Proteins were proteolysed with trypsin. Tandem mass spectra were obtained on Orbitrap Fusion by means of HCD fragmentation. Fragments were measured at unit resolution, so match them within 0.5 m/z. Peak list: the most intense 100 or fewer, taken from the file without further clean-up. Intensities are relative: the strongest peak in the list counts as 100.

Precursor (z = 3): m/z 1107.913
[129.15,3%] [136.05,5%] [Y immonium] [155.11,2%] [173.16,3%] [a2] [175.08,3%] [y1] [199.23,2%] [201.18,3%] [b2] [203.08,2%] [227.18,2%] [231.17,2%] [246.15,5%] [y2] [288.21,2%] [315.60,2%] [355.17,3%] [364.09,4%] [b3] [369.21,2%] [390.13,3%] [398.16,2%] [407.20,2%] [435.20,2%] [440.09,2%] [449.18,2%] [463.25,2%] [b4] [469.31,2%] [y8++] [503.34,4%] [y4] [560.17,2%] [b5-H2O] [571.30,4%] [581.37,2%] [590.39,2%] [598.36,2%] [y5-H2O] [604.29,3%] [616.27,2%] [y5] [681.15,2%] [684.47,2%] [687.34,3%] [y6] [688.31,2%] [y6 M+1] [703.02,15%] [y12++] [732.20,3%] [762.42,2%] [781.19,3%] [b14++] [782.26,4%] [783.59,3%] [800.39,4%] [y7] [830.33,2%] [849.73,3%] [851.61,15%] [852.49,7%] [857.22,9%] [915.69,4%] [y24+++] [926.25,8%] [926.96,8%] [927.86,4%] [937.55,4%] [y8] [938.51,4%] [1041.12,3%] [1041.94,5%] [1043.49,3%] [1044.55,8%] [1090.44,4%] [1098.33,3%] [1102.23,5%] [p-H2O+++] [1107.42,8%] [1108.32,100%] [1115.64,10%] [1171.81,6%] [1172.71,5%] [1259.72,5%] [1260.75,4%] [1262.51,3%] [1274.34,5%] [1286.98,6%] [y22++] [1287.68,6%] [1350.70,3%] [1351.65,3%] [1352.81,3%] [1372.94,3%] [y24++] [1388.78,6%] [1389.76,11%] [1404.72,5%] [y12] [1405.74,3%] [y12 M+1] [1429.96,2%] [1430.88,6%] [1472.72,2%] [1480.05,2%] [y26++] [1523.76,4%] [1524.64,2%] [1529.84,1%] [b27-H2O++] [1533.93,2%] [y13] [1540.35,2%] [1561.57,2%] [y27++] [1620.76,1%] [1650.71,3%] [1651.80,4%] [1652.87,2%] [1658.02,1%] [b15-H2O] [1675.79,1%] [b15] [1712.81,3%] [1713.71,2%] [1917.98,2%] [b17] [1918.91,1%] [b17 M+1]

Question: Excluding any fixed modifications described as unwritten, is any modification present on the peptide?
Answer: Modifications to report: none.

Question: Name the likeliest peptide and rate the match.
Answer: SLYVDTAPMRGQIQDIEPEQIHLAIKEAR [99%]

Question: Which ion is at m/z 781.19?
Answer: m/z 781.19: b14++, the first 14 residues (SLYVDTAPMRGQIQ), charge 2+.

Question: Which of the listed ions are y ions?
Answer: y1, y2, y4, y5, y6, y7, y8, y12, y13, y22, y24, y26 and y27.

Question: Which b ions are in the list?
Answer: b2, b3, b4, b14, b15 and b17.

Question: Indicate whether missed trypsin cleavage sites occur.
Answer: 2 skipped, after R10 and K26.